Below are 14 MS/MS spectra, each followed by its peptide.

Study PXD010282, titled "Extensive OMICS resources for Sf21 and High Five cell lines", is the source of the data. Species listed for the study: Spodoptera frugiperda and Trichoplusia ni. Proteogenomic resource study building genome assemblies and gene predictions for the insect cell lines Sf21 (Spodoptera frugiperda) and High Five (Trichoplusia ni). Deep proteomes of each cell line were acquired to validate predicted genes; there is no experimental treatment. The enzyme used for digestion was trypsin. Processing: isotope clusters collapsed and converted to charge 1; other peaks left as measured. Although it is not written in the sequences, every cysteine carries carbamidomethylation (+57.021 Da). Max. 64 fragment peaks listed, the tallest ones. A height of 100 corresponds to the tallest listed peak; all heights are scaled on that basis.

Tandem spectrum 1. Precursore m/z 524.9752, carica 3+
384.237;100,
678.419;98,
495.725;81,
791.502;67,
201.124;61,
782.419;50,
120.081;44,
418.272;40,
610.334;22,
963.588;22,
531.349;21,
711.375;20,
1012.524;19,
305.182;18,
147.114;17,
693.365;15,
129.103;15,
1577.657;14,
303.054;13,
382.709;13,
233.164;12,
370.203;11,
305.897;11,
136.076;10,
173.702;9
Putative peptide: RLNPETALFIIASK (confidence 0.99)
Elemental formula: C72H121N19O20
Share of listed intensity explained: 78%
Peak assignments: 120.081 F immonium, 129.103 y1-H2O, 147.114 y1, 201.124 y4-NH3²⁺, 305.182 y3, 382.709 b7-H2O²⁺, 384.237 b3, 418.272 y4, 531.349 y5, 610.334 b5, 678.419 y6, 693.365 b6-H2O, 711.375 b6, 782.419 b7, 791.502 y7, 963.588 y9

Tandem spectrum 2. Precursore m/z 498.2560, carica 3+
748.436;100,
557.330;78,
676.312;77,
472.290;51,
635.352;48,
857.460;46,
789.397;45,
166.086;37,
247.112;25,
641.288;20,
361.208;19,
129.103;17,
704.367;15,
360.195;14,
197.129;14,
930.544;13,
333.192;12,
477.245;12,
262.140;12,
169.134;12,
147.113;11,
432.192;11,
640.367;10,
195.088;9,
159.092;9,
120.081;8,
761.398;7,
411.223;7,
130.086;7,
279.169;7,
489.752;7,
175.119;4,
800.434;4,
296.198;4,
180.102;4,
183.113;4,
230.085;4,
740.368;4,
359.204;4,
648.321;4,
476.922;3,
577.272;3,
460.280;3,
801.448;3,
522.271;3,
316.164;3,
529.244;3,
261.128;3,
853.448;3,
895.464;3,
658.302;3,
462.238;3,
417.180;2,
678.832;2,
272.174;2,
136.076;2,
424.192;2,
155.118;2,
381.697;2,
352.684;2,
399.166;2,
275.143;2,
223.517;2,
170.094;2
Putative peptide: KMDGPFIM(ox)PVVDK (confidence 0.99)
Elemental formula: C67H109N15O19S2
Share of listed intensity explained: 41%
Peak assignments: 120.081 F immonium, 129.103 y1-H2O, 130.086 y1-NH3, 147.113 y1, 262.140 y2, 279.169 y5²⁺, 296.198 internal PVV, 352.684 y6²⁺, 361.208 y3, 411.223 internal PVVD, 417.180 internal DGPF, 432.192 b4, 460.280 y4, 476.922 prec-CH4SO³⁺, 529.244 b5, 557.330 y5, 640.367 y6-CH4SO, 648.321 a6, 658.302 b6-H2O, 676.312 b6, 704.367 y6, 761.398 a7, 789.397 b7

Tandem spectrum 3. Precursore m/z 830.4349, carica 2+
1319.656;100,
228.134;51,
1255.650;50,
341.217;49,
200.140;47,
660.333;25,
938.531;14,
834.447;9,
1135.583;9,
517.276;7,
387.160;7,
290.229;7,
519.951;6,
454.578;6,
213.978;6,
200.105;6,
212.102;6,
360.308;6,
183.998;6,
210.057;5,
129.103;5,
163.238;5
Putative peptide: NLLPSSDVGVM(ox)ELAAK (confidence 0.90)
Elemental formula: C71H122N18O25S
Share of listed intensity explained: 80%
Peak assignments: 129.103 y1-H2O, 200.140 a2, 228.134 b2, 341.217 b3, 660.333 y13²⁺, 834.447 y8, 1135.583 y11, 1255.650 y13-CH4SO, 1319.656 y13

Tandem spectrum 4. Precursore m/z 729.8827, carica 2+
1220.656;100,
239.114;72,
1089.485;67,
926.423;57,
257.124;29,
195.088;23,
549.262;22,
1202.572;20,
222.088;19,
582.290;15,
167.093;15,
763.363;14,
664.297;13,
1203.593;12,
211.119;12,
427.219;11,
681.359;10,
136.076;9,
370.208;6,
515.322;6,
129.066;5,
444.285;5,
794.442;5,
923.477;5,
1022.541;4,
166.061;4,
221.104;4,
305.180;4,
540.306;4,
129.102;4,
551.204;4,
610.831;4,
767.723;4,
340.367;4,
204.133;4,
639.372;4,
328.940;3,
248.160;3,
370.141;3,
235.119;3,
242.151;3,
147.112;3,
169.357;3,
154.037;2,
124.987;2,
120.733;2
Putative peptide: THPTVELVNYTGK (confidence 0.99)
Elemental formula: C65H103N17O21
Share of listed intensity explained: 43%
Peak assignments: 129.102 y1-H2O, 136.076 Y immonium, 147.112 y1, 204.133 y2, 211.119 a2, 221.104 b2-H2O, 239.114 b2, 305.180 y3, 427.219 internal PTVE, 540.306 internal PTVEL, 582.290 y5, 610.831 y11²⁺, 639.372 internal PTVELV, 681.359 y6, 794.442 y7, 923.477 y8, 1022.541 y9, 1220.656 y11

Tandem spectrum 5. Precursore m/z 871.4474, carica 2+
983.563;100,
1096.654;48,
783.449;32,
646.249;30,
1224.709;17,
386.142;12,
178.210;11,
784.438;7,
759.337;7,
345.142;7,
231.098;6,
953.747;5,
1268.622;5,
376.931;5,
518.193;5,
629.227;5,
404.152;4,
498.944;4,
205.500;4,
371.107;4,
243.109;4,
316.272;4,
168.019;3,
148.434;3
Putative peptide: (ac)-MTENQIISPANTRPK (confidence 0.90)
Elemental formula: C73H124N22O25S
Share of listed intensity explained: 83%
Peak assignments: 231.098 internal TE, 243.109 internal NQ, 345.142 internal TEN, 386.142 b3-H2O, 404.152 b3, 518.193 b4, 629.227 b5-NH3, 646.249 b5, 759.337 b6, 783.449 y7, 983.563 y9, 1096.654 y10, 1224.709 y11

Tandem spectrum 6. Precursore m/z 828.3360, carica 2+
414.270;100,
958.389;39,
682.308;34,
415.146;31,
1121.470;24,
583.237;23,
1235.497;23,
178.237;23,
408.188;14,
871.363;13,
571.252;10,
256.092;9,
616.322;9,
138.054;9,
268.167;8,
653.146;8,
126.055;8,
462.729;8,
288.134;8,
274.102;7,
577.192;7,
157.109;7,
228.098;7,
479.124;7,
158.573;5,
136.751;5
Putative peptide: DGTFNYSADNYCTK (confidence 0.99)
Elemental formula: C70H98N18O27S
Share of listed intensity explained: 26%
Peak assignments: 256.092 b3-H2O, 274.102 b3, 408.188 y3, 571.252 y4, 871.363 y7, 958.389 y8, 1235.497 y10

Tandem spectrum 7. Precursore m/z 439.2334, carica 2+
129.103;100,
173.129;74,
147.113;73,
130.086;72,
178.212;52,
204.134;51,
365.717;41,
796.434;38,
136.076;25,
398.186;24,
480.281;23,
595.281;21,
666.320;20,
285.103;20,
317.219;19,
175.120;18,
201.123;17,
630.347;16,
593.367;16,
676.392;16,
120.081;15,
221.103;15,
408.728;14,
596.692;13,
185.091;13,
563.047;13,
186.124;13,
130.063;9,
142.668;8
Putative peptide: M(ox)HLYLGK (confidence 0.99)
Elemental formula: C40H64N10O10S
Share of listed intensity explained: 58%
Peak assignments: 129.103 y1-H2O, 130.086 y1-NH3, 136.076 Y immonium, 147.113 y1, 186.124 y2-H2O, 204.134 y2, 221.103 b2-CH4SO, 285.103 b2, 317.219 y3, 365.717 y6²⁺, 398.186 b3, 480.281 y4, 593.367 y5

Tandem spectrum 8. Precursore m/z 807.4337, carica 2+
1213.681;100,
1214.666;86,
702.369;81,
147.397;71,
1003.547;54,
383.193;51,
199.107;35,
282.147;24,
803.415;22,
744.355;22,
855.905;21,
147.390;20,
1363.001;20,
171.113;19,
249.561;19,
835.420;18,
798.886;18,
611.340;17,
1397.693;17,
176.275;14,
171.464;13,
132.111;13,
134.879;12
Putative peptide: TPTTPISLTPIDETK (confidence 0.90)
Elemental formula: C71H120N16O26
Share of listed intensity explained: 53%
Peak assignments: 171.113 a2, 199.107 b2, 282.147 b3-H2O, 383.193 b4-H2O, 611.340 b6, 702.369 y6, 803.415 y7, 1003.547 y9, 1213.681 y11

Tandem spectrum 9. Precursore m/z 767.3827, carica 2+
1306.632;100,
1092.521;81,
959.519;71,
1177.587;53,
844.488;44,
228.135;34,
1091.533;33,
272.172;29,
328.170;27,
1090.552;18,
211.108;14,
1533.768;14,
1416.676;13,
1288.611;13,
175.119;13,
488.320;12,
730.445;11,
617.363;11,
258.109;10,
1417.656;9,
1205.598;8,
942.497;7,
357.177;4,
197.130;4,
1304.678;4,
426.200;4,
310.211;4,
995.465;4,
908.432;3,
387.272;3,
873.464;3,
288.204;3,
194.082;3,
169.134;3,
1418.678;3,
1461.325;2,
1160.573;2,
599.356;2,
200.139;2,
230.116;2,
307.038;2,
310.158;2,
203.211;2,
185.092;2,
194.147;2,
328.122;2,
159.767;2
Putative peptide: VQESMDNIETVIR (confidence 0.99)
Elemental formula: C63H108N18O24S
Share of listed intensity explained: 68%
Peak assignments: 175.119 y1, 200.139 a2, 211.108 b2-NH3, 228.135 b2, 230.116 internal QE-CO, 258.109 internal QE, 288.204 y2, 357.177 b3, 387.272 y3, 426.200 b4-H2O, 488.320 y4, 599.356 y5-H2O, 617.363 y5, 730.445 y6, 844.488 y7, 942.497 y8-NH3, 959.519 y8, 1090.552 y9, 1160.573 y10-NH3, 1177.587 y10, 1288.611 y11-H2O, 1306.632 y11, 1416.676 y12-H2O, 1417.656 y12-NH3, 1533.768 prec

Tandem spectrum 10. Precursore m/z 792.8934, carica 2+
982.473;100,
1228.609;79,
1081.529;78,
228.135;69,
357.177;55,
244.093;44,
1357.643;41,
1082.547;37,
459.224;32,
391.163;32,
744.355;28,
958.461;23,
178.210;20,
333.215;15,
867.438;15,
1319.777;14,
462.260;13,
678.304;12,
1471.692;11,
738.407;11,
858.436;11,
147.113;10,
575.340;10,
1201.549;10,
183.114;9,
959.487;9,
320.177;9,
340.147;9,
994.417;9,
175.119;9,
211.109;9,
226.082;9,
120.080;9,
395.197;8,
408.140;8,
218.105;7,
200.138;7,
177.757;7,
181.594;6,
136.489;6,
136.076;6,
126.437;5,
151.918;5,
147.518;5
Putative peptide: INEFVDEYLESVK (confidence 0.99)
Elemental formula: C72H109N15O25
Share of listed intensity explained: 69%
Peak assignments: 120.080 F immonium, 136.076 Y immonium, 147.113 y1, 200.138 a2, 211.109 b2-NH3, 226.082 internal NE-H2O, 228.135 b2, 244.093 internal NE, 333.215 y3, 340.147 b3-NH3, 357.177 b3, 391.163 internal NEF, 408.140 internal DEY, 462.260 y4, 575.340 y5, 738.407 y6, 867.438 y7, 982.473 y8, 1081.529 y9, 1228.609 y10, 1357.643 y11, 1471.692 y12

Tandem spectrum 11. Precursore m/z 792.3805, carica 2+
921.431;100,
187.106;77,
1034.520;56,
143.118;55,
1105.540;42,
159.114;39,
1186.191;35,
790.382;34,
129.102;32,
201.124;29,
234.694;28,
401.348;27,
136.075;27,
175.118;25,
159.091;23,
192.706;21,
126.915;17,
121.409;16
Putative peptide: SVEYALMLQNAGCK (confidence 0.90)
Elemental formula: C67H110N18O22S2
Share of listed intensity explained: 51%
Peak assignments: 129.102 y1-H2O, 136.075 Y immonium, 159.114 a2, 187.106 b2, 790.382 y7, 921.431 y8, 1105.540 y10

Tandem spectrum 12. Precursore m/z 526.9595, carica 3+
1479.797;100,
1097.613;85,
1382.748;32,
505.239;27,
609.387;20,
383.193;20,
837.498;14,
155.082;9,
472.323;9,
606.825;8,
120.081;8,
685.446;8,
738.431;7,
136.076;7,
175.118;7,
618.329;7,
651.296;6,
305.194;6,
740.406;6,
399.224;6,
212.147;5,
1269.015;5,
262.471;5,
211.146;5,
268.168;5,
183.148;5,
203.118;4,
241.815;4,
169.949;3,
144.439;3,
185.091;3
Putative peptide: VPGLDPYVEHALLR (confidence 0.99)
Elemental formula: C73H115N19O20
Share of listed intensity explained: 76%
Peak assignments: 136.076 Y immonium, 155.082 internal PG, 175.118 y1, 268.168 internal PGL, 305.194 y5²⁺, 383.193 internal PGLD, 472.323 y4, 606.825 y10²⁺, 609.387 y5, 738.431 y6, 740.406 y13²⁺, 837.498 y7, 1097.613 y9, 1382.748 y12, 1479.797 y13

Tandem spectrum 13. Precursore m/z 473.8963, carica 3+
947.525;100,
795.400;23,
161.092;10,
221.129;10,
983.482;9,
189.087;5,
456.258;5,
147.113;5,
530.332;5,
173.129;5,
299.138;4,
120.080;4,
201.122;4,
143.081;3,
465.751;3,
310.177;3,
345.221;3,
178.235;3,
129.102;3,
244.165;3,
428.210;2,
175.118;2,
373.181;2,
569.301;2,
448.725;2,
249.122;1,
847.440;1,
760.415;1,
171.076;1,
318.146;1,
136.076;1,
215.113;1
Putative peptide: TSTFSTPEHSTPK (confidence 0.99)
Elemental formula: C61H94N16O23
Share of listed intensity explained: 29%
Peak assignments: 120.080 F immonium, 129.102 y1-H2O, 147.113 y1, 161.092 a2, 171.076 b2-H2O, 189.087 b2, 244.165 y2, 448.725 y8²⁺, 569.301 y5, 795.400 y7, 983.482 y9

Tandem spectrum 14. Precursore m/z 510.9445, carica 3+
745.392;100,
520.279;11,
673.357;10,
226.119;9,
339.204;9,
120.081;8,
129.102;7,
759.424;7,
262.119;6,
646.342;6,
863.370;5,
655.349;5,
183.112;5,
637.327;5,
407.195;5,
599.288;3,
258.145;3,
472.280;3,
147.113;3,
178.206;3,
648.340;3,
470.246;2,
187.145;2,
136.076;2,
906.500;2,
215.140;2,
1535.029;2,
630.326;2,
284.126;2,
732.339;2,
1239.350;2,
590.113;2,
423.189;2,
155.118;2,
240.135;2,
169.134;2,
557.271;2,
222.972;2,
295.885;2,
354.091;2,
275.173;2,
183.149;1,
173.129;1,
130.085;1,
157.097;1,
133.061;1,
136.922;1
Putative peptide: LTSAVNSLPQLMEK (confidence 0.99)
Elemental formula: C66H115N17O22S
Share of listed intensity explained: 70%
Peak assignments: 129.102 y1-H2O, 130.085 y1-NH3, 147.113 y1, 187.145 a2, 215.140 b2, 226.119 internal PQ, 258.145 y2-H2O, 339.204 internal LPQ, 407.195 y3, 470.246 internal PQLM, 472.280 b5, 520.279 y4, 599.288 internal PQLME, 630.326 y5-H2O, 648.340 y5, 655.349 b7-H2O, 673.357 b7, 745.392 y6